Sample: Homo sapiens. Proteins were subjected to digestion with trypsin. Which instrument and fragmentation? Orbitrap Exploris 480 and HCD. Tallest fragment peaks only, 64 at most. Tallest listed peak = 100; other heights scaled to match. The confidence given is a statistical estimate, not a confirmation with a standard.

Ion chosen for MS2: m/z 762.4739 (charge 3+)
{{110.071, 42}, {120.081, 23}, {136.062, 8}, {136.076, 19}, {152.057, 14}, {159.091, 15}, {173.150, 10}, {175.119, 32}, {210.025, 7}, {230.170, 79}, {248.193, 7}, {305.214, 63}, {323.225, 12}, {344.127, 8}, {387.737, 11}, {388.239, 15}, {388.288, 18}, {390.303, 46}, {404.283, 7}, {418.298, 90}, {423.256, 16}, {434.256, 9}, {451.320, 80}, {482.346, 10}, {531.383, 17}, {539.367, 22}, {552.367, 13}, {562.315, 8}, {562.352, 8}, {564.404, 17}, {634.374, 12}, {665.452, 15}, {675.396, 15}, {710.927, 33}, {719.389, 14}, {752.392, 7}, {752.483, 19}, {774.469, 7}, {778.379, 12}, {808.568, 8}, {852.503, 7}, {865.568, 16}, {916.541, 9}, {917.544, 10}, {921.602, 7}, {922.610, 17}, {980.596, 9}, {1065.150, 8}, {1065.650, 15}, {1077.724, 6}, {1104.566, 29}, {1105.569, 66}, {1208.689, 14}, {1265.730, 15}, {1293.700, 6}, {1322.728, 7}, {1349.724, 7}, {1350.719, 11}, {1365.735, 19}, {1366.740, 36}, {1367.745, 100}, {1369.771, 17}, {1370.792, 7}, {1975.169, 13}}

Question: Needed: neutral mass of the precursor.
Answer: 2284.400 Da, where the mass equals 3 times (m/z − 1.00728).

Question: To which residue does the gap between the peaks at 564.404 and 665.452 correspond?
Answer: The two peaks differ by 101.048; this matches threonine (T), residue mass 101.048.

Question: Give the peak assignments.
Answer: 451.320: y1+, 564.404: y2+, 665.452: y3+, 752.483: y4+, 865.568: y5+, 980.596: y6+, 1208.689: y8+, 1322.728: y9+, 418.298: b1+, 531.383: b2+, 482.346: b3++, 1077.724: b4+, 539.367: b4++, 710.927: b7++, 852.503: b10-H2O++, 390.303: a1+, 344.127: internal PMD, 305.214: intact tag

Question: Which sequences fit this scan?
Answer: (tmtpro)-IIK(tmtpro)NPMDLSTIK(tmtpro) (99%)

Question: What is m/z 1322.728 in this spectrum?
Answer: The ion at m/z 1322.728 is y9+, corresponding to the last 9 residues (NPMDLSTIK), charge 1+.

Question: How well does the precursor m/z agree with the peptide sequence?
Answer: That is an error of -0.5 ppm, since the calculated m/z is 762.4743.